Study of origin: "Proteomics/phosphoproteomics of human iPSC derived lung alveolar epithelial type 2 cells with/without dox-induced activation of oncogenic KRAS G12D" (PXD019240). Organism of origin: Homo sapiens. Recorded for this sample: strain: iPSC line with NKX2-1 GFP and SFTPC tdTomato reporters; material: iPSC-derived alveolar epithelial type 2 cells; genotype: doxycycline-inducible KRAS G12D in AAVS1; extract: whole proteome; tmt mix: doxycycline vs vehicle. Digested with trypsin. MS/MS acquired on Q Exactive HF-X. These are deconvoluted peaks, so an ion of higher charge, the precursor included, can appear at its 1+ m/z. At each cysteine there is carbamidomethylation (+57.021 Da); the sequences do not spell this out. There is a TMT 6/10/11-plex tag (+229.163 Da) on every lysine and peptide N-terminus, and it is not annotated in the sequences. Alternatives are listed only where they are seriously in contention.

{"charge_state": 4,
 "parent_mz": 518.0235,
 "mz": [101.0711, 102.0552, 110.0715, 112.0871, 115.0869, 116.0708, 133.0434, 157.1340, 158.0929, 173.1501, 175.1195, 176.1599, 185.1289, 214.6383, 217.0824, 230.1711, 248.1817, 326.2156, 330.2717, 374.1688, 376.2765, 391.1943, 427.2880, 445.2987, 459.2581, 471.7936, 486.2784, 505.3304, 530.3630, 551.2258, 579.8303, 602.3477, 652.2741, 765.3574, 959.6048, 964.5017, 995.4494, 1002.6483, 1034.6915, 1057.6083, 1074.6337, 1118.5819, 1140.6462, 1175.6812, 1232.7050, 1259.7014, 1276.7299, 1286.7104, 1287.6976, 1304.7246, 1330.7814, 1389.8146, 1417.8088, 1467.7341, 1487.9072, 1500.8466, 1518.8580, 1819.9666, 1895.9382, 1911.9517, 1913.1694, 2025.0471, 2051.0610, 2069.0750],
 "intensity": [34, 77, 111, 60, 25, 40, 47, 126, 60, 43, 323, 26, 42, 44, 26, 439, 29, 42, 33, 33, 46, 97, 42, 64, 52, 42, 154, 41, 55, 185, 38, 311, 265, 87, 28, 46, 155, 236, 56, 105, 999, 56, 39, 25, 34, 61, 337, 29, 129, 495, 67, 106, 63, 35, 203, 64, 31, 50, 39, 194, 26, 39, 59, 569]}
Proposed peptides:
- RTDKDTEITCSER | very strong, 99%
Chemical formula: C78[13C]8H147N23[15N]2O31S | Error: +1.2 ppm | Bonds covered: 9 of 12 | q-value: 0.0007 | Species: Homo sapiens
Matched peaks:
- imm E, 102.0552
- imm R-NH3, 112.0871
- imm C(cam), 133.0434
- y1-NH3, 158.0929
- y1, 175.1195
- int TD, 217.0824
- intact tag, 230.1711
- y3-NH3, 374.1688
- y3, 391.1943
- b4-NH3^2, 471.7936
- y4, 551.2258
- b6-NH3^2, 579.8303
- b3, 602.3477
- y5, 652.2741
- y6, 765.3574
- b4, 959.6048
- y8, 995.4494
- b5-NH3, 1057.6083
- b5, 1074.6337
- b6, 1175.6812
- a7, 1276.7299
- b7-H2O, 1286.7104
- b7-NH3, 1287.6976
- b7, 1304.7246
- a8, 1389.8146
- b8, 1417.8088
- y10, 1467.7341
- b9-H2O, 1500.8466
- b9, 1518.8580
- precursor, 2069.0750